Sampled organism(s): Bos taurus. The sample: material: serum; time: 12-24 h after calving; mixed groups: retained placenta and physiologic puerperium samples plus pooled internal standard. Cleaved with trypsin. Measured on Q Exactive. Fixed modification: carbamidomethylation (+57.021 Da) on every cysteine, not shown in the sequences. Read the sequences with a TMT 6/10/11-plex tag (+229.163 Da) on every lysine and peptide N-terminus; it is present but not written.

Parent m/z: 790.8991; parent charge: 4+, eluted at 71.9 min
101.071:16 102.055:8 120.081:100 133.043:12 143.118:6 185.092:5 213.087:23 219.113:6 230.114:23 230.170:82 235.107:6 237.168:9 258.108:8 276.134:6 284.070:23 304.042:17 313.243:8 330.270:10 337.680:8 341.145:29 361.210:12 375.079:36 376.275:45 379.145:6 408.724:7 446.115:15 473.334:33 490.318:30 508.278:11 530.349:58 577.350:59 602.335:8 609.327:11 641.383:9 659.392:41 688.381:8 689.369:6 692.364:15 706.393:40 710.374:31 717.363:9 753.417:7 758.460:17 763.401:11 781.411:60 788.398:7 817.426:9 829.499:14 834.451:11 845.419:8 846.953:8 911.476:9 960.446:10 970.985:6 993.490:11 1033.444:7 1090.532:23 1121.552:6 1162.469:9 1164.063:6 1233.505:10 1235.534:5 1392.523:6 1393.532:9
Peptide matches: {"MFTTAPDQVDKENEDFQESNK": "99%"}
Elemental formula: C128[13C]12H217N30[15N]3O47S
Monoisotopic mass: 3159.5639 Da
Share of listed intensity explained: 64%
Backbone bonds with an ion: 16 of 20
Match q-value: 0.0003
Protein match: ferroxidase (CP, A0A3Q1NJB1)
Position in protein: 594-614
Organism: Bos taurus
Annotation:
  120.081 Imm-F
  230.170 intact tag
  781.411 b_5
  577.350 y_3
  376.275 y_1
  706.393 y_4
  710.374 b_4
  490.318 y_2
  341.145 int PDQ
  213.087 int PD
  1090.532 b_15²⁺
  230.114 int QE-CO
  101.071 Imm-Q
  692.364 b_4-H2O
  361.210 b_1
  609.327 b_3
  508.278 b_2
  993.490 b_7
  763.401 b_5-H2O
  834.451 y_5
  817.426 y_5-NH3
  911.476 b_12²⁺
  688.381 y_4-H2O
  846.953 b_11²⁺
  258.108 int QE
  602.335 int DKE
  102.055 Imm-E
  408.724 y_5-H2O²⁺
  753.417 a_5
  1121.552 b_8
  970.985 y_12²⁺
  689.369 y_4-NH3
  276.134 int FQ
  1164.063 b_16²⁺
  185.092 int PD-CO